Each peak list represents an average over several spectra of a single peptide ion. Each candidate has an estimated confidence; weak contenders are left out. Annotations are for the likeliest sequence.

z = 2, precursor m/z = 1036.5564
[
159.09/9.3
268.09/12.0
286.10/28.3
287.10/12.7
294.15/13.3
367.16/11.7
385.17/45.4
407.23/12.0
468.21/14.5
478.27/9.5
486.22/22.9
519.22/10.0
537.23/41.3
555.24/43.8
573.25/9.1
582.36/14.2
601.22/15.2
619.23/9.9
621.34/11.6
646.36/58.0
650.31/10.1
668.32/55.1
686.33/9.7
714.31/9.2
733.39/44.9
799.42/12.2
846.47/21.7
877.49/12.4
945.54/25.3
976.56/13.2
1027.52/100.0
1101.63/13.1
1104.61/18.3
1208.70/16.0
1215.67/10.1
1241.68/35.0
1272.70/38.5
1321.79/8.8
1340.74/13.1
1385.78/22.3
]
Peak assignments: 646.36: y6, 733.39: y7, 1272.70: y13, 945.54: y9, 1385.78: y14, 846.47: y8, 1208.70: y13-CH4SO, 582.36: y6-CH4SO, 294.15: y2, 1101.63: y11, 407.23: y3, 1215.67: y12, 478.27: y4, 1321.79: y14-CH4SO
Rank 1: (+43.01)-ENVTSIIGNGVVLSPAALM(+15.99)K (confidence 0.99)
Modifications: carbamylation on the N-terminus and oxidation on M19
Chemical formula: C89H154N24O30S
Theoretical neutral mass: 2071.0983 Da
Intensity explained: 34%
Source protein: Adenylosuccinate synthetase (purA, P0A7D4)
Residues: 63-82
Protein's organism: Escherichia coli

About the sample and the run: The sample was sourced from Escherichia coli. Fragmentation | HCD.